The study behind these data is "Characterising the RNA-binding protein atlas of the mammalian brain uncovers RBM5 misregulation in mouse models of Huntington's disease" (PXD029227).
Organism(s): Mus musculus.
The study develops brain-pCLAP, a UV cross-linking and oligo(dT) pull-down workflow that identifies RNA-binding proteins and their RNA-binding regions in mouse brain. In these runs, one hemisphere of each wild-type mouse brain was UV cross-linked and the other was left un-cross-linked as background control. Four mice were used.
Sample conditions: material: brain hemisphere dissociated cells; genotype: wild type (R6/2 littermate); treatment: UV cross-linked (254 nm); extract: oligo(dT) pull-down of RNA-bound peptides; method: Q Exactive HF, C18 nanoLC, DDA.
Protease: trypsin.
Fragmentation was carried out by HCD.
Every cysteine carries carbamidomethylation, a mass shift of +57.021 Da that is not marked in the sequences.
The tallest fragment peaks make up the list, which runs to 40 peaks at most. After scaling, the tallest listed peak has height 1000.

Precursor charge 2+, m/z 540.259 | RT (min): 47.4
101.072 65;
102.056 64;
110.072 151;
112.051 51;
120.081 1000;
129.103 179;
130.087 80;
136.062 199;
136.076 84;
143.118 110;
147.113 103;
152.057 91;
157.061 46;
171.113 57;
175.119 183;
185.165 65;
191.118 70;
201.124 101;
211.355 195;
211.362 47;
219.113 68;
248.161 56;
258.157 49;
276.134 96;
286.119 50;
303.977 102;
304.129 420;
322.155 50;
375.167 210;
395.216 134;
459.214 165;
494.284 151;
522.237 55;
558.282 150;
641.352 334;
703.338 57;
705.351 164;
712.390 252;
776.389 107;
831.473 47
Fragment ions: 120.081: imm(F) | 304.129: b2 | 641.352: y5-CH4SO | 712.390: y6-CH4SO | 375.167: b3 | 175.119: y1 | 459.214: y3 | 705.351: y5 | 110.072: imm(H) | 494.284: y4-CH4SO | 558.282: y4 | 395.216: y3-CH4SO | 776.389: y6 | 276.134: a2 | 191.118: internal FA-CO | 219.113: internal FA | 101.072: imm(Q) | 522.237: b4 | 286.119: b2-H2O | 322.155: y2 | 258.157: y2-CH4SO | 157.061: b1
Proposed peptide: [Formyl]-QFAFVHM[Oxidation]R (high, 90%)
PTMs: formylation on the N-terminus and oxidation on M7 | Elemental formula: C49H70N14O12S | Calculated monoisotopic mass: 1078.5018 Da | Bond coverage: 7 of 7 | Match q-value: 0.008 | Measured neutral mass: 1078.503 Da | Order not fixed by the main ion series: none